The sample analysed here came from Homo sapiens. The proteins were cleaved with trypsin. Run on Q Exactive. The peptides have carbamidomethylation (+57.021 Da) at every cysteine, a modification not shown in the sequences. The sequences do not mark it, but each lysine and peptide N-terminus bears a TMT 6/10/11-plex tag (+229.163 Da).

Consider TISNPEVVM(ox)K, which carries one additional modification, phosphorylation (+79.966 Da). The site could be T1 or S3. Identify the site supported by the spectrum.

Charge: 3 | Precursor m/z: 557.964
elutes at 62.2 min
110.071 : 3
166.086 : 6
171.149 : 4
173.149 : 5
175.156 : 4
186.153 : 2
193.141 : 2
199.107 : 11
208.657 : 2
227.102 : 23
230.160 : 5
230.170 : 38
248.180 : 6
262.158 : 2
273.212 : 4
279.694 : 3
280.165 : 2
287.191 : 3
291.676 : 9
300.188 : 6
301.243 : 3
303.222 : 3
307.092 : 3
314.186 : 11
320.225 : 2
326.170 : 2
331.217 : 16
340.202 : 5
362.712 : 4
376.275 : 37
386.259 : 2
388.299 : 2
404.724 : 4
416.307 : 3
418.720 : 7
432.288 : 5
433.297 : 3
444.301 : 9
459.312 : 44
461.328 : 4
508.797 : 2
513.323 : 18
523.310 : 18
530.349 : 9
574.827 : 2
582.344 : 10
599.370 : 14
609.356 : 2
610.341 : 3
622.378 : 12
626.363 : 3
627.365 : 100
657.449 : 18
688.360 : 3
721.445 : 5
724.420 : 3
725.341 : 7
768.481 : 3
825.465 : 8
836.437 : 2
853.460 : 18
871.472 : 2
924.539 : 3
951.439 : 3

Placement on S3 fits b1 at 331.217 and b2 at 444.301; placement on T1 does not. TIS(ph)NPEVVM(ox)K, with S3 as the site.

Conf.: 99%
Marked peaks:
376.275 y1
523.310 y2
262.158 y2(2+)
622.378 y3
721.445 y4
331.217 b1
444.301 b2
725.341 b4
951.439 b6
459.312 y2-CH4SO
230.160 y2-CH4SO(2+)
657.449 y4-CH4SO
513.323 b3-H3PO4
627.365 b4-H3PO4
724.420 b5-H3PO4
853.460 b6-H3PO4
303.222 a1
416.307 a2
836.437 precursor(2+)
199.107 internal PE-CO
227.102 internal PE
326.170 internal PEV
230.170 cleaved tag